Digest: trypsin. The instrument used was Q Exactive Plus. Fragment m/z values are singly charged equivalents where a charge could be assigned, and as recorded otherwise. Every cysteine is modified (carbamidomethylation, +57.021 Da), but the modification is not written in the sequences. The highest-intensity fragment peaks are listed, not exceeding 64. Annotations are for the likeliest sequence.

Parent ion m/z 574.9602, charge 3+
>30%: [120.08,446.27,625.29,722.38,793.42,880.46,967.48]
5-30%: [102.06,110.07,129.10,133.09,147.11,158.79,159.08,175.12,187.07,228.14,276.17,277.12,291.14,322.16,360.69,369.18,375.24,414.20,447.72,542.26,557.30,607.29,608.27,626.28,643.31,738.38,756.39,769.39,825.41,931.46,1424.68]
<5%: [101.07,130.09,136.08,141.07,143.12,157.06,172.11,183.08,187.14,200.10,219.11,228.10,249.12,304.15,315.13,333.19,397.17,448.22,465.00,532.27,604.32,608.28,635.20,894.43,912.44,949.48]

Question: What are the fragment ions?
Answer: 175.12 (y1 +R), 276.17 (y2 +T), 375.24 (y3 +V), 446.27 (y4 +A), 722.38 (y6 +FE), 793.42 (y7 +A), 880.46 (y8 +S), 967.48 (y9 +S), 200.10 (b2 +QA), 315.13 (b3 +D), 414.20 (b4 +V), 542.26 (b5 +Q), 643.31 (b6 +T), 756.39 (b7 +L), 557.30 (y5-H2O), 949.48 (y9-H2O), 532.27 (y10-NH3++), 183.08 (b2-NH3), 397.17 (b4-NH3), 625.29 (b6-H2O), 626.28 (b6-NH3), 738.38 (b7-H2O), 825.41 (b8-H2O), 912.44 (b9-H2O), 101.07 (a1), 172.11 (a2), 141.07 (internal SA-H2O), 159.08 (internal SA), 187.07 (internal AD), 219.11 (internal AF), 228.14 (internal VQ), 249.12 (internal FE-CO), 277.12 (internal FE), 102.06 (immonium E), 120.08 (immonium F)

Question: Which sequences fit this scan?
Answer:
1. QADVQTLSSAFEAVTR	confident, 99%

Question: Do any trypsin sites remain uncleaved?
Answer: Missed sites: 0.

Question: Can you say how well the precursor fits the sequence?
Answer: Computed m/z 574.9601, giving +0.2 ppm error.

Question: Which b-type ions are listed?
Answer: b2, b3, b4, b5, b6 and b7.

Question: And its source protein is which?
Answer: Membrane-associated phosphatidylinositol transfer protein 1 (PITPNM1, O00562), residues 450 to 465.